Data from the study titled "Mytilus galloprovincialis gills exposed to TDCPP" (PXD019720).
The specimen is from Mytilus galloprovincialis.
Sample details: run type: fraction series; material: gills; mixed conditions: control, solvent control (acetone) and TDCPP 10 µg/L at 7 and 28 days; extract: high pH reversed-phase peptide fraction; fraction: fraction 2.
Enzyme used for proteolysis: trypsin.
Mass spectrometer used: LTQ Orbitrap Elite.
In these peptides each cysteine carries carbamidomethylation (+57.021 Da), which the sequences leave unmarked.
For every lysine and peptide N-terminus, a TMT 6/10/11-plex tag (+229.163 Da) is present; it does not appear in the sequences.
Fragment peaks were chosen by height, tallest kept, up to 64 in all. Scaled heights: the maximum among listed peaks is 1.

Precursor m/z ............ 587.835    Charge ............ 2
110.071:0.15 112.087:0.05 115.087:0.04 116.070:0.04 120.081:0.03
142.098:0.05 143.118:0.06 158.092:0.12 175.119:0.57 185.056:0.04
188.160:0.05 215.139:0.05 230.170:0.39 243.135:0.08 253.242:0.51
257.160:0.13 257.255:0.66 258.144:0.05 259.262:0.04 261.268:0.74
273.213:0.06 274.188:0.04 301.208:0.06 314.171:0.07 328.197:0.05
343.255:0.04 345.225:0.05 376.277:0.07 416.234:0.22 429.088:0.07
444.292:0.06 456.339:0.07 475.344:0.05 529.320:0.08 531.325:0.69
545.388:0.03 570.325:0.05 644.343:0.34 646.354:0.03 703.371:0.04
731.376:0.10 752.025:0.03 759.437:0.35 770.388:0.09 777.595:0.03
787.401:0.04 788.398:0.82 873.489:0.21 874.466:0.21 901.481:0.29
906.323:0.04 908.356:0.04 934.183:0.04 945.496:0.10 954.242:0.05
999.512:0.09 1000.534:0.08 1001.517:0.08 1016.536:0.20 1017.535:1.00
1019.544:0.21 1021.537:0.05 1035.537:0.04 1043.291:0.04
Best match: ADIDSGLVR, probability 99%
Formula: C47[13C]4H88N13[15N]O17 | Matched intensity: 48% | Cleavages seen: 8 of 8 | Source protein: Collagen, type VI, alpha (MGAL_10B022863, A0A8B6H779) | Residues: 267-275
Ions assigned:
112.087 Imm-R-NH3
158.092 y1-NH3
175.119 y1
230.170 tag ion
257.160 y2-NH3
258.144 internal-SGL
273.213 a1
274.188 y2
301.208 b1
416.234 b2
444.292 y4
529.320 b3
531.325 y5
644.343 b4
646.354 y6
731.376 b5
759.437 y7
770.388 b6-H2O
788.398 b6
873.489 a7
874.466 y8
901.481 b7